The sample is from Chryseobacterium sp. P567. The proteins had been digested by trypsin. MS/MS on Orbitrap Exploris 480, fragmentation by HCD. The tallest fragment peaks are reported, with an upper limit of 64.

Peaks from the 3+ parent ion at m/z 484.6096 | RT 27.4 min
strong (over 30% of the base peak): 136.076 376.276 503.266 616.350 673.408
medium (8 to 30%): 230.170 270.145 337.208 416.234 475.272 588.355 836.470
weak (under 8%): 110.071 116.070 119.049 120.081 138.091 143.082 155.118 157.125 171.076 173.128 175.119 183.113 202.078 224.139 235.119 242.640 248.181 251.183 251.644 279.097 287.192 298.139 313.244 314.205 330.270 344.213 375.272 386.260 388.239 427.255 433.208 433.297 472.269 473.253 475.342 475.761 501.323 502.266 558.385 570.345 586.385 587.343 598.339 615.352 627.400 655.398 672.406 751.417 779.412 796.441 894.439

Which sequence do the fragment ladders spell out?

For the precursor at m/z 484.6096 in charge state 3+, the neutral mass is 1450.807 Da.

The y-ion series, read from the C-terminus, with a start of 19.018 (water plus a proton):
y1 376.276: +357.258 = K(+229.16)
y2 475.342: +99.066 = V
y3 558.385: +83.043 = T(-18.01)
y4 673.408: +115.023 = D
y5 836.470: +163.062 = Y
Between the last y ion and the whole peptide (MH+): 615.34 = a gap of unknown composition

b ions, from the N-terminus, starting at a proton (1.007):
b1 287.192: +286.185 = G with the terminal +229.16
b2 416.234: +129.042 = E
b3 503.266: +87.032 = S
b4 616.350: +113.084 = L/I
b5 779.412: +163.062 = Y
b6 894.439: +115.027 = D
Subtracting water and the last b ion from MH+: 539.36 = a gap of unknown composition

Peptide: [TMT6plex]-GESLYDT[Dehydrated]VK[TMT6plex] | calculated mass: 1450.807 Da. The steps do not tell L from I, so the letters chosen there are not shown by the ladders.

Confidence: highly likely, 90%
Fragment ions:
136.076 → immonium Y
503.266 → b3
376.276 → y1
673.408 → y4
616.350 → b4
588.355 → a4
230.170 → tag ion
416.234 → b2
475.272 → a3
836.470 → y5
337.208 → y4 2+
183.113 → int(T[Dehydrated]V)
779.412 → b5
475.342 → y2
598.339 → b4-H2O
155.118 → int(T[Dehydrated]V-CO)
751.417 → a5
388.239 → a2
894.439 → b6
558.385 → y3
287.192 → b1
279.097 → int(YD)
655.398 → y4-H2O
298.139 → int(DT[Dehydrated]V)